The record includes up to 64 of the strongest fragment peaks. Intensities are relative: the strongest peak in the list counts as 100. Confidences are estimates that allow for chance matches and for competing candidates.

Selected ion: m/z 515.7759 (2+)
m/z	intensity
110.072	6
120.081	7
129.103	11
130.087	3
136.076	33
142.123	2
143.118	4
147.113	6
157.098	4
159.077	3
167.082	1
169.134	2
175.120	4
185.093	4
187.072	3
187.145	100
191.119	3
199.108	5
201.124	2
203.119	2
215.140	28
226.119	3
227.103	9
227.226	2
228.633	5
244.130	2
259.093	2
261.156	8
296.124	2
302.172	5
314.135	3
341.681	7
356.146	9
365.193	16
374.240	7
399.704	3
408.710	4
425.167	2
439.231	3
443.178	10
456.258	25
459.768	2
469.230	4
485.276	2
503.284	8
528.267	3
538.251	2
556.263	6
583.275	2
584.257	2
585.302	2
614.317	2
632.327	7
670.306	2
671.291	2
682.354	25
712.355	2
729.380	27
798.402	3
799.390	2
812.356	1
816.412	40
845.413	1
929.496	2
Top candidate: TLSPEELNK
Assignment confidence: 99%
Could also be: none in contention
Mods: none
Theoretical neutral mass: 1029.5342 Da
Bonds covered: 8 of 8
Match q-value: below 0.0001
From protein: Eukaryotic translation initiation factor 4 gamma 3 isoform X1 (eif4g3b, A0AC58IL91)
Protein's organism: Danio rerio
Peak labels:
187.15 a2
816.41 y7
215.14 b2
729.38 y6
365.19 y6^2+
129.10 y1-18
443.18 int SPEE
227.10 int PE
356.15 int PEE
261.16 y2
503.28 y4
374.24 y3
632.33 y5
147.11 y1
199.11 int PE-28
302.17 b3
157.10 int SP-28
408.71 y7^2+
185.09 int SP
469.23 int PEEL
130.09 y1-17
399.70 y7-18^2+
798.40 y7-18
314.14 int SPE
528.27 b5
799.39 y7-17
583.28 int PEELN
244.13 y2-17
485.28 y4-18
712.36 y6-17
614.32 y5-18
259.09 int EE
201.12 int LS
296.12 int SPE-18
929.50 y8
167.08 int SP-18

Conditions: This one is from Danio rerio. Digestion was done with trypsin. Precursor fragmentation: HCD.